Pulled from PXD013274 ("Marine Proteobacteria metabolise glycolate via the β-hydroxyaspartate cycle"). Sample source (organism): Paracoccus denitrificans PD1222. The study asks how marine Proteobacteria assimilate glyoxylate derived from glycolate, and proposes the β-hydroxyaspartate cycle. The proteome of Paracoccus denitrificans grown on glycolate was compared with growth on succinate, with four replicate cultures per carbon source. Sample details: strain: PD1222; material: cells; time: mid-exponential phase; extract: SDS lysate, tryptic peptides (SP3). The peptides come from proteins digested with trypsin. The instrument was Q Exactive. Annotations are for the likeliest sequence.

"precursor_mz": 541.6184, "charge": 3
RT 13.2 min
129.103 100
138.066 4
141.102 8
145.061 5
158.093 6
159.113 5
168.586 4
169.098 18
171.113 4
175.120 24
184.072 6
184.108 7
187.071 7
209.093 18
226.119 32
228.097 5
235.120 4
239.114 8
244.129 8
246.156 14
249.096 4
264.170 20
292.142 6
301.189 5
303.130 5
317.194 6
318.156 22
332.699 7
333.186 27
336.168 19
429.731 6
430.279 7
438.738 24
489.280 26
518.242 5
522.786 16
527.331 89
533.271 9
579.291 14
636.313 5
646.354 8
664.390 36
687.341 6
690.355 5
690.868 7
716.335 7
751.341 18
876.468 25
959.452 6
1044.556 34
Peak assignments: 175.120 (y1+), 246.156 (y2+), 430.279 (y4+), 527.331 (y5+), 264.170 (y5++), 664.390 (y6+), 332.699 (y6++), 876.468 (y8+), 438.738 (y8++), 1044.556 (y10+), 522.786 (y10++), 690.355 (y13++), 244.129 (b2+), 579.291 (b5+), 959.452 (b9+), 158.093 (y1-NH3+), 429.731 (y8-H2O++), 226.119 (b2-H2O+), 141.102 (int(PA-CO)), 169.098 (int(PA)), 235.120 (int(HP)), 239.114 (int(TH)), 318.156 (int(PTH-H2O)), 336.168 (int(PTH))
Sequence: DKPTHPAPDHPALAR [very high, 98%]
PTMs: none
Molecular formula: C71H111N23O21
Calculated monoisotopic mass: 1621.8325 Da
Bonds covered: 8 of 14
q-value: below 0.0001
Protein: Nucleoside triphosphate pyrophosphohydrolase (Pden_1418, A1B1X5)
Position in protein: 4-18
Organism: Paracoccus denitrificans
Measured neutral mass: 1621.833 Da
Likely co-fragmented peptide: GSGEDM[Oxidation]GVSAR/2 at m/z 541.23, with 145.061 (b2+), 333.186 (y3+), 489.280 (y5+), 636.313 (y6+), 751.341 (y7+)